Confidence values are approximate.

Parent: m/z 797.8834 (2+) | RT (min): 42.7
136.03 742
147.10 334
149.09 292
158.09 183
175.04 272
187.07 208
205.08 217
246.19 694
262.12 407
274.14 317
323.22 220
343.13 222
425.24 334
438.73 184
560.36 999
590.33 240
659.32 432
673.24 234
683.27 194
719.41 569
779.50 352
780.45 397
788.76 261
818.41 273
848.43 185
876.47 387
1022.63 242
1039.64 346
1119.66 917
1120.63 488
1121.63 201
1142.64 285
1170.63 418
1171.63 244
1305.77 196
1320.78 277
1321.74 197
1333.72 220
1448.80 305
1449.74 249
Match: YRGLGTVEYMYDK - 0.99
Mods: none | Chemical formula: C72H107N17O22S | Explained intensity: 38% | Bonds covered: 6 of 12 | Protein match: Acetyl-CoA carboxylase, putative (Tb08.10K10.720, Q57YR7)
Peak identities: {"y1": 147.10, "y2": 262.12, "y3": 425.24, "b8++": 438.73, "y5": 719.41, "prec-H2O++": 788.76, "y6": 848.43, "b8": 876.47, "b9-NH3": 1022.63, "b9": 1039.64, "a10": 1142.64, "b10": 1170.63, "b10 isotope": 1171.63, "a11": 1305.77, "b11": 1333.72, "b12": 1448.80, "b12 isotope": 1449.74}

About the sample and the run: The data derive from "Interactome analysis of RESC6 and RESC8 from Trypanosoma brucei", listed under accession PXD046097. The sample under study is from Trypanosoma brucei. Peptides were generated by digestion with trypsin. Setup: Orbitrap Fusion Lumos, HCD. Expect fragment mass errors of up to 0.5 m/z.